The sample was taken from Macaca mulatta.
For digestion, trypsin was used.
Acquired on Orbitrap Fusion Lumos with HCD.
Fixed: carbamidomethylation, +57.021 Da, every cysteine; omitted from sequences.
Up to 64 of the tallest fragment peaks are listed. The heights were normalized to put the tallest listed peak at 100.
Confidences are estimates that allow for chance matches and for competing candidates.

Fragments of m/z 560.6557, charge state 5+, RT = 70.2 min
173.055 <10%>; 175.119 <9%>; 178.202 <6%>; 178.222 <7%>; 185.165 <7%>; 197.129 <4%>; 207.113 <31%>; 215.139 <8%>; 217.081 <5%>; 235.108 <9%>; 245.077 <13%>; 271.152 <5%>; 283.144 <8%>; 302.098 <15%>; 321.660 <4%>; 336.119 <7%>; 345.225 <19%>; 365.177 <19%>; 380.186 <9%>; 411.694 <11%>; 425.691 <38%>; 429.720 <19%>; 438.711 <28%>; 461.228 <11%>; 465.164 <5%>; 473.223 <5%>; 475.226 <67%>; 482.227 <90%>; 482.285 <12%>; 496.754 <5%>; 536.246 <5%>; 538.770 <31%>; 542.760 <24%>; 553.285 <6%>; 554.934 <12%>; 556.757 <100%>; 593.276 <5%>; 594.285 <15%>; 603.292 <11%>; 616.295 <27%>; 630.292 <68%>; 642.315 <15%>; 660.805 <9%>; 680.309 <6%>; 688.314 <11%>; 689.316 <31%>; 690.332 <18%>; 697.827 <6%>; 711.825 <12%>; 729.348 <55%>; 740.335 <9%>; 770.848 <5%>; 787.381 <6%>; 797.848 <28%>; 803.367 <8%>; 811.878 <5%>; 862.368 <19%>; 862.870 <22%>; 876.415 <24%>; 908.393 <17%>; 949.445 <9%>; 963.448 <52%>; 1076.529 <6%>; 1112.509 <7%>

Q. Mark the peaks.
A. 175.12 = y1 +R, 345.23 = y3 +GI, 482.29 = y4 +H, 642.32 = y5 +C, 321.66 = y5++, 729.35 = y6 +S, 365.18 = y6++, 876.42 = y7 +F, 438.71 = y7++, 963.45 = y8 +S, 482.23 = y8++, 1076.53 = y9 +I, 538.77 = y9++, 603.29 = y10++ +E, 660.81 = y11++ +D, 689.32 = y12++ +G, 770.85 = y13++ +Y, 271.15 = b2 +NR, 553.29 = b5 +PAN, 425.69 = b7++ +HC, 949.45 = b8 +V, 475.23 = b8++, 1112.51 = b9 +Y, 556.76 = b9++, 630.29 = b10++ +F, 711.83 = b11++ +Y, 740.34 = b12++ +G, 797.85 = b13++ +D, 862.37 = b14++ +E, 473.22 = y8-H2O++, 594.29 = y10-H2O++, 680.31 = y12-H2O++, 173.06 = internal GD, 207.11 = internal SF-CO, 217.08 = internal DE-CO, 235.11 = internal SF, 245.08 = internal DE, 302.10 = internal GDE, 336.12 = internal YGD, 465.16 = internal YGDE, 862.87 = b14++ isotope

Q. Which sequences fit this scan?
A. NRPANHCVYFYGDEISFSCHGIR - 99%

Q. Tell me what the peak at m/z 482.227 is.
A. At m/z 482.227 the ion is y8++, which denotes the last 8 residues (SFSCHGIR), charge 2+.

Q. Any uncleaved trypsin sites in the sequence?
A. No missed cleavages.

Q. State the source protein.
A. C4b-binding protein alpha chain (EGK_01711, G7MEQ0), residues 454 to 476; number of other genes with the same peptide: 1.